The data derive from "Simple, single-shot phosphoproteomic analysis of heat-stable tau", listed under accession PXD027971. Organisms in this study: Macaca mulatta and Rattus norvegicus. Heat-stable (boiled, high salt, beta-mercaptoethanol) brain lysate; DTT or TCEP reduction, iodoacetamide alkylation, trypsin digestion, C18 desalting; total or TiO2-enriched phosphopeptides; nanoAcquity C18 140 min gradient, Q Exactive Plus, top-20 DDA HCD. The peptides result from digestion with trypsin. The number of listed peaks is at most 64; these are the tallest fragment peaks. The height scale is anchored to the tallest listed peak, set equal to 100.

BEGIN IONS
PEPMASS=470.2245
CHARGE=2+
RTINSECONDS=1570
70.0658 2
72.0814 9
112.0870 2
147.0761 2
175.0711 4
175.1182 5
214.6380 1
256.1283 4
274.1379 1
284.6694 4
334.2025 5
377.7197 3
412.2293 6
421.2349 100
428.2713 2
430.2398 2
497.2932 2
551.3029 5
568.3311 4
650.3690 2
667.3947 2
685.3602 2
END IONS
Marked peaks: 70.07: Imm-P, 72.08: Imm-V, 112.09: Imm-R-NH3, 147.08: a2, 175.07: b2, 175.12: y1, 256.13: b3-H2O, 274.14: b3, 284.67: y5-H3PO4^2+, 334.20: y6-H3PO4^2+, 377.72: y7-H3PO4^2+, 421.23: precursor-H3PO4^2+, 428.27: y3, 497.29: y4-H3PO4, 568.33: y5-H3PO4, 667.39: y6-H3PO4
Proposed peptide: SSVAS(+79.97)PRR
Reliability: secure, 99%
Next best: none close
Mods: phosphorylation on S5 | Formula: C34H63N14O15P | Intensity explained: 90% | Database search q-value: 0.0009 | Neutral mass: 938.434 Da